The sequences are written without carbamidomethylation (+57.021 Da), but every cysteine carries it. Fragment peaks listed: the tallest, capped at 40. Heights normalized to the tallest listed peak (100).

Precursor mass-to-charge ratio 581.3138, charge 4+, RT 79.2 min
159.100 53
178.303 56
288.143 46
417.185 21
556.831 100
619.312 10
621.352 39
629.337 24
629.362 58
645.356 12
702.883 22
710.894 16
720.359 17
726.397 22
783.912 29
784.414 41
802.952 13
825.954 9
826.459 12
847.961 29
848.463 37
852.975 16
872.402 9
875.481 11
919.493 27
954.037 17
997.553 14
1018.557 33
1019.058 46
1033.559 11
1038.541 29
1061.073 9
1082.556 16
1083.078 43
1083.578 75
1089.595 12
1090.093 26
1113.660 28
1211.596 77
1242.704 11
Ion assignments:
645.356: y5
159.100: z1
288.143: z2
417.185: z3
629.337: z5
556.831: z10^2
621.352: z11^2
702.883: z12^2
852.975: z15^2
726.397: z19^3
619.312: c5
720.359: c6
919.493: c8
1082.556: c9
1211.596: c10
783.912: c14^2
847.961: c15^2
954.037: c17^2
1018.557: c18^2
1083.078: c19^2
1113.660: z10+H
1242.704: z11+H
784.414: c14^2 13C
848.463: c15^2 13C
1019.058: c18^2 13C
1083.578: c19^2 13C
Best match: ELEVMTAKYEGAKVKVLEER - confident
Formula: C102H172N26O33S
Precursor error: -1.7 ppm
Explained intensity: 76%
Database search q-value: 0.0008
Protein: Nuclear mitotic apparatus protein 1 (NUMA1, Q14980)
Protein positions: 1504-1523
Protein's organism: Homo sapiens
Observed mass: 2321.226 Da

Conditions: The analysed material came from Homo sapiens. The proteins underwent trypsin digestion. Mass spectrometer Orbitrap Fusion Lumos, fragmentation ETD.